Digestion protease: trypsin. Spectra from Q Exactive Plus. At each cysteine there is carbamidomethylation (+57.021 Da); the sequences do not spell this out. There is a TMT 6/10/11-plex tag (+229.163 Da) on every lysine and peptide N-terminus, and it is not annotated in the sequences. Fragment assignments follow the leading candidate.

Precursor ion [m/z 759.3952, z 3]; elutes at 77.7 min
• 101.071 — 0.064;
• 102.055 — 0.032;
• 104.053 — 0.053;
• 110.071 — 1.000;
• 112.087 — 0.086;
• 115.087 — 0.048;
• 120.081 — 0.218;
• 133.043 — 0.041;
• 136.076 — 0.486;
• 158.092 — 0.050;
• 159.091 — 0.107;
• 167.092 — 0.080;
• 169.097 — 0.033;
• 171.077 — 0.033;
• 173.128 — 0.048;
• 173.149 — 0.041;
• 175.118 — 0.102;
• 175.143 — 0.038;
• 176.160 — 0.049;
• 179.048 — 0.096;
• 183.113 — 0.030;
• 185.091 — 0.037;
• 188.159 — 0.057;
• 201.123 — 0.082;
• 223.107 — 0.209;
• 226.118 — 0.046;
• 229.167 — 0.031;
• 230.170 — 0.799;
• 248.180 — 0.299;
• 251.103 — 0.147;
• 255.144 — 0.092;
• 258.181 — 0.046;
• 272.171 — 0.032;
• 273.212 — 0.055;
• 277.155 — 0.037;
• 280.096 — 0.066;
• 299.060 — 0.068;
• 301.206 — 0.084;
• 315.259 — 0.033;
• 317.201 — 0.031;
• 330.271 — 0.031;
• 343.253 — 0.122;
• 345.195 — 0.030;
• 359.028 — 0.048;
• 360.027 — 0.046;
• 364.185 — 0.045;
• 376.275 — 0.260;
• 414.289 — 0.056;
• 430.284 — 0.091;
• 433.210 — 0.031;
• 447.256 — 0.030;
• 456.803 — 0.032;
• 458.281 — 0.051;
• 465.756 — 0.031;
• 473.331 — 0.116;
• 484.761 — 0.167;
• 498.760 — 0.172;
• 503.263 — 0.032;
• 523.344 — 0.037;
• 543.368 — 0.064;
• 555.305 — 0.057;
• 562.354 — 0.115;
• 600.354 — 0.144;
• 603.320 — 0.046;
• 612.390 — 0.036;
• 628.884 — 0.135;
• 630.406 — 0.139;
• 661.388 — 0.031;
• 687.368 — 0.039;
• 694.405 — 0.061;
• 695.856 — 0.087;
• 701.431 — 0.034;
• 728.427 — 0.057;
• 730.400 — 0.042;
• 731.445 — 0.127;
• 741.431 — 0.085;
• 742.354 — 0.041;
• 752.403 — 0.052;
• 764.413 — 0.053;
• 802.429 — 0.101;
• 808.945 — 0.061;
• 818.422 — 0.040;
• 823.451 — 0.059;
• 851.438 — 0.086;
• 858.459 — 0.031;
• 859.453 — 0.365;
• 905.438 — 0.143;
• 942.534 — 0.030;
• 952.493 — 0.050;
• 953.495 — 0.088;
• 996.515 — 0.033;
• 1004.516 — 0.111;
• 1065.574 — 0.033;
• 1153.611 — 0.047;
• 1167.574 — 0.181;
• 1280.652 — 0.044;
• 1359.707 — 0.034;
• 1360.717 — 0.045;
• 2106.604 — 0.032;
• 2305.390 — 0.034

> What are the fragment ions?
175.118 = y1+ +R | 272.171 = y2+ +P | 603.320 = y5+ +PSF | 818.422 = y8+ +GSA | 905.438 = y9+ +S | 1004.516 = y10+ +V | 1167.574 = y11+ +Y | 1280.652 = y12+ +I | 343.253 = b1+ +L | 458.281 = b2+ +D | 600.354 = b4+ +AA | 802.429 = b6+ +MA | 859.453 = b7+ +G | 996.515 = b8+ +H | 498.760 = b8++ | 555.305 = b9++ +I | 158.092 = y1-NH3+ | 255.144 = y2-NH3+ | 315.259 = a1+ | 430.284 = a2+ | 104.053 = immonium M | 110.071 = immonium H | 112.087 = immonium R-NH3 | 120.081 = immonium F | 136.076 = immonium Y | 230.170 = intact tag

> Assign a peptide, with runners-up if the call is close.
LDAAMAGHIYVSGSAPSFPR, secure

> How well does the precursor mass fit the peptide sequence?
With a calculated m/z of 759.3947, the error comes to +0.7 ppm.

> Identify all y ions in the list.
y1, y2, y5, y8, y9, y10, y11 and y12.

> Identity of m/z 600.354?
Identity of m/z 600.354: b4+ - the first 4 residues (LDAA), charge 1+.

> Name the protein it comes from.
Vitronectin (VTN, Q3ZBS7), residues 342 to 361.